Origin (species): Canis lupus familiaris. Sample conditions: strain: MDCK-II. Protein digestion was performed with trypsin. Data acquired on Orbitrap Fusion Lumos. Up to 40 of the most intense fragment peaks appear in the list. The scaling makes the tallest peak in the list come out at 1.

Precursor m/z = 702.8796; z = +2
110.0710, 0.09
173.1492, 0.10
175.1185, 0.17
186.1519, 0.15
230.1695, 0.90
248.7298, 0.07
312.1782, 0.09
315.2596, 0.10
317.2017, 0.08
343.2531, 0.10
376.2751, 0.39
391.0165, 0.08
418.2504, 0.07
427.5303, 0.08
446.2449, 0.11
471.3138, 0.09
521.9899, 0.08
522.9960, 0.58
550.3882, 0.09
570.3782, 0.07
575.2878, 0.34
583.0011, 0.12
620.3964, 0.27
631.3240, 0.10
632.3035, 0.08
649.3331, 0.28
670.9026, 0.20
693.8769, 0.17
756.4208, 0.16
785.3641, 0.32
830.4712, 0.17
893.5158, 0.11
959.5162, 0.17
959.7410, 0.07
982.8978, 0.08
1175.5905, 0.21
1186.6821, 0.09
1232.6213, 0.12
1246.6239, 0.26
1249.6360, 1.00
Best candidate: [TMT6plex]-SEEGH[Oxidation]PFK[TMT6plex]
P(correct): 90%
Modified residues: a TMT 6/10/11-plex tag on the N-terminus, oxidation on H5 and a TMT 6/10/11-plex tag on K8
Molecular formula: C57[13C]8H99N13[15N]2O19
Mass error: -0.3 ppm
Explained intensity: 42%
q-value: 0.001
Protein match: Reticulon (RTN3, A0A8P0NGQ3)
Species: Canis lupus
Observed mass: 1403.745 Da
Fragment matches: 110.0710 Imm-H | 230.1695 tag ion | 317.2017 b1+ | 376.2751 y1+ | 418.2504 a2+ | 446.2449 b2+ | 575.2878 b3+ | 620.3964 y3+ | 632.3035 b4+ | 693.8769 p-H2O++ | 756.4208 y4-NH3+ | 785.3641 b5+ | 830.4712 y5+ | 959.5162 y6+